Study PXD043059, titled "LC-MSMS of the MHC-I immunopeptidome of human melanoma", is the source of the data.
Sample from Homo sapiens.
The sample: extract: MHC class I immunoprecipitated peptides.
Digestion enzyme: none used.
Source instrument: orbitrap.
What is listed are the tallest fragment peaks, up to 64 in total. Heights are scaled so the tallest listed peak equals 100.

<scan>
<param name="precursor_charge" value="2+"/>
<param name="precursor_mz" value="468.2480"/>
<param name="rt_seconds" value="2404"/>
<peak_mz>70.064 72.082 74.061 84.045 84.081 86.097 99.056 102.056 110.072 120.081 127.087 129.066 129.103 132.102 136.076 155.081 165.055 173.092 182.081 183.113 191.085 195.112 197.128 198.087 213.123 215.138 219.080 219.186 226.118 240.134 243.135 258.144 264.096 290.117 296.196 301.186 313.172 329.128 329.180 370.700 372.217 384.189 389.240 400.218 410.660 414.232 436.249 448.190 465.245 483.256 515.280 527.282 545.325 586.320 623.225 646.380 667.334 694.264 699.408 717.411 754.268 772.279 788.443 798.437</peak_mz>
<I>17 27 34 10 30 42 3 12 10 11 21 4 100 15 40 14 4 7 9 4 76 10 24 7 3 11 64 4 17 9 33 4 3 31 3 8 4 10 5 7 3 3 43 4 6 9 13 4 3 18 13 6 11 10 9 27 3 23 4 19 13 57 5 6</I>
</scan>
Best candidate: M[+15.9949]AATGVKEL
Confidence: very high
Chemical formula: C39H70N10O14S
Precursor error: +2.2 ppm
Intensity explained: 55%
Cleavages seen: 7 of 8
Source protein: Intermembrane lipid transfer protein VPS13A (VPS13A, Q96RL7)
Precursor neutral mass: 934.481 Da
Annotation: 132.102 y1, 389.240 y3, 545.325 y5, 646.380 y6, 717.411 y7, 788.443 y8, 219.080 b2, 290.117 b3, 448.190 b5, 243.135 y2-18, 372.217 y3-17, 699.408 y7-18, 155.081 b2-64, 226.118 b3-64, 384.189 b5-64, 483.256 b6-64, 191.085 a2, 436.249 p-64(2+), 240.134 internal TGV-18, 258.144 internal TGV, 329.180 internal ATGV, 414.232 internal GVKE, 72.082 immonium V, 74.061 immonium T, 84.045 immonium E-18, 84.081 immonium K-17, 86.097 immonium L/I, 102.056 immonium E